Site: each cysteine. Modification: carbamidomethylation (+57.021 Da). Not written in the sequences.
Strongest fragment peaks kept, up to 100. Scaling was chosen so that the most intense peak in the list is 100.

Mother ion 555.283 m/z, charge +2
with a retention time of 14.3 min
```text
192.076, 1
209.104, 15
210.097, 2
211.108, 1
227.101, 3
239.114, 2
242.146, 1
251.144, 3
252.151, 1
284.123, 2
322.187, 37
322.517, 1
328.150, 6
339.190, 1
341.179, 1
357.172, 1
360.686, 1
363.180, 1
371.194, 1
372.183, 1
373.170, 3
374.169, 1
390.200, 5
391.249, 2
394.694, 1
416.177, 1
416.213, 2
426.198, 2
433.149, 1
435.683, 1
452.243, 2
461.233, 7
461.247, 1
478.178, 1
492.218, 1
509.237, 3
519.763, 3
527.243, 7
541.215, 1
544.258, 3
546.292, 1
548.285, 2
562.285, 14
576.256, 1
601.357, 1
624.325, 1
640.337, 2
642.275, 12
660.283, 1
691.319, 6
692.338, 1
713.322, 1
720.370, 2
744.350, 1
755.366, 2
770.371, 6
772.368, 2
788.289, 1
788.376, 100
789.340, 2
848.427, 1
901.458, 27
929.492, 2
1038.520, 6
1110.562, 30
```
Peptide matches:
- AHIPETAQDK [high, 99%]
Formula: C47H76N14O17 | Monoisotopic mass: 1108.5513 Da | Bond coverage: 8 of 9 | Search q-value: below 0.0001 | Neutral mass: 1108.551 Da
Assignments: b2 at 209.104, internal PE at 227.101, b3 at 322.187, internal PET at 328.150, b7^2 at 360.686, y3-18 at 372.183, y3-17 at 373.170, y3 at 390.200, y7^2 at 394.694, internal TAQD at 416.177, y4 at 461.233, y9^2 at 519.763, internal PETAQ at 527.243, b5 at 548.285, y5 at 562.285, internal PETAQD at 642.275, y6 at 691.319, b7 at 720.370, y7-18 at 770.371, y7 at 788.376, b8 at 848.427, y8 at 901.458, y9 at 1038.520

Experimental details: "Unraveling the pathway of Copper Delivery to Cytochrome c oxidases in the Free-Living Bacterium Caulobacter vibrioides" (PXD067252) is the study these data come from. The specimen is from Caulobacter vibrioides NA1000. Conditions of this sample: strain: NA1000; material: whole cells. Proteolysis was carried out with trypsin. Analysis was carried out on timsTOF Pro.